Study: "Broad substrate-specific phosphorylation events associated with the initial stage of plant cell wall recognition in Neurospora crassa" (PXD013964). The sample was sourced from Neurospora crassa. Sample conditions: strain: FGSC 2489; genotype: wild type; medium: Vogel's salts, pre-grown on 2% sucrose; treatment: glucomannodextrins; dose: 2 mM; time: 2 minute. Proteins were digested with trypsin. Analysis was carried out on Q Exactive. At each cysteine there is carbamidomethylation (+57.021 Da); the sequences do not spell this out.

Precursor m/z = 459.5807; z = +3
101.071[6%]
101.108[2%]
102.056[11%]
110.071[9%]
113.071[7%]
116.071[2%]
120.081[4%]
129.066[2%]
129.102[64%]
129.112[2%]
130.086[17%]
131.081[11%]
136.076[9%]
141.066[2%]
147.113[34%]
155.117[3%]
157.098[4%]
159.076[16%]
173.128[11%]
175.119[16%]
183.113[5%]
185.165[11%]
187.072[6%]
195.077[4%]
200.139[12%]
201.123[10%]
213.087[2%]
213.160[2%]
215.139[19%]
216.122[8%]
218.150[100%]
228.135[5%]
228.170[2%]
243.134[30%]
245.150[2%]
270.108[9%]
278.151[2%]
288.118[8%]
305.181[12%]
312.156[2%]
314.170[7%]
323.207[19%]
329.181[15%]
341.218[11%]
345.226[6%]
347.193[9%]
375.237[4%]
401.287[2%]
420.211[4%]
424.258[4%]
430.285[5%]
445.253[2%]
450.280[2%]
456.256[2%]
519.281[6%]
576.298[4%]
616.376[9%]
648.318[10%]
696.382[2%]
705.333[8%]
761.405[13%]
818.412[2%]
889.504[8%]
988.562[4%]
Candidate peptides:
#1 TGETVKLEVDSAK [0.99]
PTMs: none; Theoretical neutral mass: 1375.7195 Da; Backbone bonds with an ion: 11 of 12; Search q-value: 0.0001; Protein match: Dihydrolipoyl dehydrogenase (NCU02407, Q7S477); Taxon: Neurospora crassa
Interpreted peaks: 101.108 -> imm(K); 102.056 -> imm(E); 129.102 -> y1-H2O; 130.086 -> y1-NH3; 131.081 -> a2; 141.066 -> b2-H2O; 147.113 -> y1; 159.076 -> b2; 187.072 -> internal GE; 200.139 -> y2-H2O; 201.123 -> y2-NH3; 215.139 -> internal LE-CO; 218.150 -> y2; 228.170 -> internal VK; 243.134 -> internal LE; 270.108 -> b3-H2O; 288.118 -> b3; 305.181 -> y3; 420.211 -> y4; 445.253 -> y8++; 519.281 -> y5; 648.318 -> y6; 761.405 -> y7; 889.504 -> y8; 988.562 -> y9